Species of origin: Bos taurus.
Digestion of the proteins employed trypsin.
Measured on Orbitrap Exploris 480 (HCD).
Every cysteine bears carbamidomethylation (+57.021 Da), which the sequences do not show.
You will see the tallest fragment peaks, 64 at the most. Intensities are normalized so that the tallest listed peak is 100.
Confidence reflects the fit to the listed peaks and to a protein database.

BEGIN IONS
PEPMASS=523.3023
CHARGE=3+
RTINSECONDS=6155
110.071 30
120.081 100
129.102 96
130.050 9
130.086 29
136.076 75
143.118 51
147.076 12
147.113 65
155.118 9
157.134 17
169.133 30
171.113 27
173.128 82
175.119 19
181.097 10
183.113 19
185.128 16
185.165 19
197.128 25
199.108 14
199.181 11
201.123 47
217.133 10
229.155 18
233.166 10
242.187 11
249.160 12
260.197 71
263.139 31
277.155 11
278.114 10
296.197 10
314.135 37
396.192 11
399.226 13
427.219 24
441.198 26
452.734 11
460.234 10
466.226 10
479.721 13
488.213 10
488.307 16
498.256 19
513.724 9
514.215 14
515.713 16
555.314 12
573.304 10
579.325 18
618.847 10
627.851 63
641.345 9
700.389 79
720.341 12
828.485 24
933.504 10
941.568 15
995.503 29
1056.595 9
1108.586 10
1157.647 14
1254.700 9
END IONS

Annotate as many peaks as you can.
y1 +K: 147.113
y2 +I: 260.197
y4 +LD: 488.307
y6 +PD: 700.389
y7 +K: 828.485
y8 +L: 941.568
y9 +D: 1056.595
y10 +T: 1157.647
y10(2+): 579.325
y11 +P: 1254.700
y11(2+): 627.851
b2 +LS: 201.123
y1-H2O: 129.102
y1-NH3: 130.086
y2-H2O: 242.187
y11-H2O(2+): 618.847
b2-H2O: 183.113
b3-H2O: 296.197
a2: 173.128
internal PTD: 314.135
internal SLPT: 399.226
internal LPTD: 427.219
internal PDLD: 441.198
internal PTDLK: 555.314

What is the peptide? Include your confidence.
LSLPTDLKPDLDIK
Confidence: confident

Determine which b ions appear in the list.
b2.